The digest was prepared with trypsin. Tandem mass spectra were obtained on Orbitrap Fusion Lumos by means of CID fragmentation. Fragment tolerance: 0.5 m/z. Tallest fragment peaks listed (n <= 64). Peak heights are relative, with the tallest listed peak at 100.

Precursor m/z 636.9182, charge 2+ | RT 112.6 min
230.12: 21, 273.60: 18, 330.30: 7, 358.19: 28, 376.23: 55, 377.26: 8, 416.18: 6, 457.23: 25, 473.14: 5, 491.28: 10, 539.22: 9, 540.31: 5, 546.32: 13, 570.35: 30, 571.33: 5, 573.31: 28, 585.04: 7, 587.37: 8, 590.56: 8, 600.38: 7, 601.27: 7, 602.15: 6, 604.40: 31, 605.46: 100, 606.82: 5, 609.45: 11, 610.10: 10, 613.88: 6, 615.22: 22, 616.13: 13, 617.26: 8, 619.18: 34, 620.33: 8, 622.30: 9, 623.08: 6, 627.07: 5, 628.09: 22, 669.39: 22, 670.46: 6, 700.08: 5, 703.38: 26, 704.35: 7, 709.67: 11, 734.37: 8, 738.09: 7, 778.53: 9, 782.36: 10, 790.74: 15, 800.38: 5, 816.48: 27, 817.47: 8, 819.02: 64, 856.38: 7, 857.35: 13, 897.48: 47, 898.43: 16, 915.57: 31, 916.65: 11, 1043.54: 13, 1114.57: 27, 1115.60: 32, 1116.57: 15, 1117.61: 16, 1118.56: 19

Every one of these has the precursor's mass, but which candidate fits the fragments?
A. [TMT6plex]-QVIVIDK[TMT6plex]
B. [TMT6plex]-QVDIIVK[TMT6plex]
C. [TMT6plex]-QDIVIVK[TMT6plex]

A, peptide [TMT6plex]-QVIVIDK[TMT6plex].

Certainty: very strong, 99%
Fragment annotation: y1 = 376.23, y2 = 491.28, y3 = 604.40, y4 = 703.38, y5 = 816.48, y6 = 915.57, b1 = 358.19, b2 = 457.23, b3 = 570.35, b4 = 669.39, b5 = 782.36, b6 = 897.48, y3-NH3 = 587.37, a1 = 330.30, parent-H2O++ = 628.09, y1 13C = 377.26, b3 13C = 571.33, b4 13C = 670.46, y4 13C = 704.35, y5 13C = 817.47, b6 13C = 898.43, y6 13C = 916.65